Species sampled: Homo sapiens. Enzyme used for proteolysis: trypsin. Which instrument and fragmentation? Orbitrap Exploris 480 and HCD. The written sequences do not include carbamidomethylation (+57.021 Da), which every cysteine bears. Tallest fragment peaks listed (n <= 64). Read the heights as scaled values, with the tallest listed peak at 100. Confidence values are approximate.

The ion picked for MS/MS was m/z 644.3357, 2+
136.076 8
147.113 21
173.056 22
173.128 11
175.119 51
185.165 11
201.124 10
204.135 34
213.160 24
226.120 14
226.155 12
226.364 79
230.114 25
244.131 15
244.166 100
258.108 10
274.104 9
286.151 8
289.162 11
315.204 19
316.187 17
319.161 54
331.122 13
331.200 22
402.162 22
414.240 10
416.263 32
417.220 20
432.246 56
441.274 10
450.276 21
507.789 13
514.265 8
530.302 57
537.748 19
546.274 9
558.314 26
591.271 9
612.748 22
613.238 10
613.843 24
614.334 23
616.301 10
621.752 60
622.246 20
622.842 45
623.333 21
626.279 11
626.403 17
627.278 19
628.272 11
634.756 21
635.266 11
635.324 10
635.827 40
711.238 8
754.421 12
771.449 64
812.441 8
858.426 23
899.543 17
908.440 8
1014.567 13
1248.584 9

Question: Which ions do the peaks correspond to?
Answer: 173.056 (b1), 175.119 (y1), 274.104 (b2), 289.162 (y2), 417.220 (y3), 450.276 (y7(2+)), 507.789 (y8(2+)), 530.302 (y4), 558.314 (y9(2+)), 627.278 (b5-18), 635.827 (parent-17(2+)), 754.421 (y6-17), 771.449 (y6), 899.543 (y7), 1014.567 (y8)

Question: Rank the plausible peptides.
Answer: (+43.01)-ETDKQILQNR
Assignment confidence: 0.90

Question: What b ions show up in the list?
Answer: b1 and b2.

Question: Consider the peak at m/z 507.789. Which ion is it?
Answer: m/z: 507.789 | Ion: y8(2+) | Description: the last 8 residues (DKQILQNR), charge 2+